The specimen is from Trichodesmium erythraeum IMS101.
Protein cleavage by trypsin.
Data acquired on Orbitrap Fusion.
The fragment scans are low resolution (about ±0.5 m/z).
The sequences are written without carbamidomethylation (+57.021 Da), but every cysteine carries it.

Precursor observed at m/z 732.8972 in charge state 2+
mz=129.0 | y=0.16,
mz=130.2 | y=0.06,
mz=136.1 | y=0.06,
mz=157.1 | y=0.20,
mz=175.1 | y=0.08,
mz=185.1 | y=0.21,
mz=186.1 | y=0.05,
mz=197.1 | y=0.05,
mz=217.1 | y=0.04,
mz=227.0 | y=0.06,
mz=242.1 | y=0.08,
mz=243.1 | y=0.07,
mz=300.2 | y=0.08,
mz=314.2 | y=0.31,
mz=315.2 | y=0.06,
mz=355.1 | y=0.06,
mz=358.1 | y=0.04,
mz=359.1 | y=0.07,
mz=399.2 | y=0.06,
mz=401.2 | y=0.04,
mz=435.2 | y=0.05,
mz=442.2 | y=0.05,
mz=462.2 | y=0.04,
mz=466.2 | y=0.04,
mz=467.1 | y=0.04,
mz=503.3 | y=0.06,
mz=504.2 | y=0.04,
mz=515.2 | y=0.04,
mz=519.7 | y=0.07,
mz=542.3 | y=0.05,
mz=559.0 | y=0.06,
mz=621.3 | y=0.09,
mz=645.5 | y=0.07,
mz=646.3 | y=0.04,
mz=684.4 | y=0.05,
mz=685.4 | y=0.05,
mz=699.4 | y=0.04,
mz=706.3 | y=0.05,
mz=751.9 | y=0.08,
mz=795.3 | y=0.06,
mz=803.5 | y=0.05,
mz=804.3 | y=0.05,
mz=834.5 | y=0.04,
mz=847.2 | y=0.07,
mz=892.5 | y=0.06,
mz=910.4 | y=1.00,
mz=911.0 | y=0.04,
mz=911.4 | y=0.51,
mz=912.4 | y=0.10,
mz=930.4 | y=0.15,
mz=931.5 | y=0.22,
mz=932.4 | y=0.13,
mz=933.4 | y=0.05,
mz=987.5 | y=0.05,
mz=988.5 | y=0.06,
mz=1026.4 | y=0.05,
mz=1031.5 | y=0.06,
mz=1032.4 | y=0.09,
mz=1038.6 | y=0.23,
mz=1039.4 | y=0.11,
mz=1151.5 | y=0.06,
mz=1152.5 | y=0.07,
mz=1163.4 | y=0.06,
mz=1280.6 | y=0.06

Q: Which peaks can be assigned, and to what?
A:
* 175.1 = y_1+
* 466.2 = y_4+
* 684.4 = y_6+
* 910.4 = y_8+
* 1038.6 = y_9+
* 1280.6 = y_11+
* 185.1 = b_2+
* 314.2 = b_3+
* 795.3 = y_7-H2O+
* 892.5 = y_8-H2O+
* 399.2 = a_4+
* 157.1 = y_1-H2O+ or a_2+
* 136.1 = imm. Y
* 1039.4 = y_9+ iso1

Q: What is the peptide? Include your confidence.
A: {"AIEIKPEFAGAYR": "99%"}

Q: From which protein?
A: Glycosyl transferase, family 2 (Tery_2707, Q111C8), residues 371 to 383.

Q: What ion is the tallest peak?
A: That peak, m/z 910.4, is y_8+: the last 8 residues (PEFAGAYR), charge 1+.